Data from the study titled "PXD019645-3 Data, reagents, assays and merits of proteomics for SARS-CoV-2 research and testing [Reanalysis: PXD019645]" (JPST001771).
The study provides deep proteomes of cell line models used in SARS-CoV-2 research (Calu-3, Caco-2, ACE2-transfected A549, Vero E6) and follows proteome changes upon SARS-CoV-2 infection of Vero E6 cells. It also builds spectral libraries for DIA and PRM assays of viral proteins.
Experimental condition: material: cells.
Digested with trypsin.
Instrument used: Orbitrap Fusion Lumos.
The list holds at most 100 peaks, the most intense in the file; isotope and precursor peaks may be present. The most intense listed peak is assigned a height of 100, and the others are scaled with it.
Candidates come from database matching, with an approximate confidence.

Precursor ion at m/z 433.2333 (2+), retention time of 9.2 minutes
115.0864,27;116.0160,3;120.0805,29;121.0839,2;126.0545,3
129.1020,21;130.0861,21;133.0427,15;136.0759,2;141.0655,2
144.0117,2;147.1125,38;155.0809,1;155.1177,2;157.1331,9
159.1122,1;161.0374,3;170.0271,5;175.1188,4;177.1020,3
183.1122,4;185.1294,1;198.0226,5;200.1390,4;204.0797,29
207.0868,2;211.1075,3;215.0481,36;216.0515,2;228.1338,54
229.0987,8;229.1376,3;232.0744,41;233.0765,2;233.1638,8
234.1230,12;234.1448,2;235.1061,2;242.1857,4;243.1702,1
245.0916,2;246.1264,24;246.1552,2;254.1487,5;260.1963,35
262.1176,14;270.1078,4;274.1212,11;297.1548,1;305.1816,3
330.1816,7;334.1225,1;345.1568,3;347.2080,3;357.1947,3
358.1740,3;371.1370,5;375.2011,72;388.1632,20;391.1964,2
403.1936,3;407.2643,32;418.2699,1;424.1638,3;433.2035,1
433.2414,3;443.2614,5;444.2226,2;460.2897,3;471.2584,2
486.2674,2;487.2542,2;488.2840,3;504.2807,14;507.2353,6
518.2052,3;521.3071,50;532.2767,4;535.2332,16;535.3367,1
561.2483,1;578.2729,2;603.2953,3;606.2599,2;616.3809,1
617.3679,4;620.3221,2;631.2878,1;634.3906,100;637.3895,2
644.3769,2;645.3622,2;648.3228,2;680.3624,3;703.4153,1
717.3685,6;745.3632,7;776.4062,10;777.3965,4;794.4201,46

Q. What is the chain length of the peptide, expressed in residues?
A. Number of residues: 7.

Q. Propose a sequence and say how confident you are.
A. AC(cam)LNFLK
Certainty: 0.99
Also possible: -

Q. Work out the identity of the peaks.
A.
120.0805: immonium F
121.0839: immonium F+i
129.1020: y1-H2O
130.0861: y1-NH3
133.0427: immonium C(cam)
147.1125: y1
200.1390: internal LN-CO
204.0797: a2
228.1338: internal LN
229.1376: internal LN+i
232.0744: b2
233.0765: b2+i
234.1230: internal NF-CO
242.1857: y2-H2O
243.1702: y2-NH3
246.1264: internal C(cam)L-CO
260.1963: y2
262.1176: internal NF
274.1212: internal C(cam)L
345.1568: b3
375.2011: internal LNF
388.1632: internal C(cam)LN
407.2643: y3
488.2840: internal LNFL
504.2807: y4-NH3
521.3071: y4
535.2332: internal C(cam)LNF
617.3679: y5-NH3
634.3906: y5
777.3965: y6-NH3
794.4201: y6

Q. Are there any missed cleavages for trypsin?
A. None present.

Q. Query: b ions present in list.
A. b2 and b3.

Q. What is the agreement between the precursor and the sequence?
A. Calc. m/z 433.2337, error -0.8 ppm.